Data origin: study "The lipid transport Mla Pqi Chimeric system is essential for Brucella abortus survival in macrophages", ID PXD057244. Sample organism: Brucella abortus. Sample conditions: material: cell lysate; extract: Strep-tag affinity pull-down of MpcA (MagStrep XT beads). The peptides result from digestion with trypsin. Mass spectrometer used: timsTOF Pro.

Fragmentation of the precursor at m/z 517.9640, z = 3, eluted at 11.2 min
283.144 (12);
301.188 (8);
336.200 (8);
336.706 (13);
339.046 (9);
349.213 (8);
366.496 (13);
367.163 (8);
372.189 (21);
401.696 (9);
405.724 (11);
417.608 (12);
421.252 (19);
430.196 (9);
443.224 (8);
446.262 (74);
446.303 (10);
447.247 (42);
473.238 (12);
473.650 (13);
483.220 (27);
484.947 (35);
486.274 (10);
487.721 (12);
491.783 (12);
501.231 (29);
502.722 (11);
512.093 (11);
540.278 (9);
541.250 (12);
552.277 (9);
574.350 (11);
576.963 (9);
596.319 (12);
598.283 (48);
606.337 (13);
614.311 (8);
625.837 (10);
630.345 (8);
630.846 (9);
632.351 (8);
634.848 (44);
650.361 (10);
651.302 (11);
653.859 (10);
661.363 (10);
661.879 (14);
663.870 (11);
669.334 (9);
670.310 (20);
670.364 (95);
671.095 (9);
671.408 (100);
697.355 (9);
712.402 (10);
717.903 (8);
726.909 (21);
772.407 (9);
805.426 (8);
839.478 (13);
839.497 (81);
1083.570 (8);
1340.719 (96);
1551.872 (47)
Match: VLAGKDEPAPKPTTK (0.99)
Modifications: none; Formula: C69H118N18O22; Backbone bonds with an ion: 11 of 14; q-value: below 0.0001; Organism: Brucella abortus
Ions assigned: [(349.21, "y3"), (372.19, "int AGKD"), (405.72, "b8++"), (430.20, "int GKDE"), (446.26, "y4"), (447.25, "y13+++"), (574.35, "y5"), (606.34, "y11++"), (625.84, "y12-H2O++"), (634.85, "y12++"), (661.36, "y13-H2O++"), (670.36, "y13++"), (671.41, "y6"), (717.90, "y14-H2O++"), (726.91, "y14++"), (839.50, "y8"), (1083.57, "y10"), (1551.87, "parent")]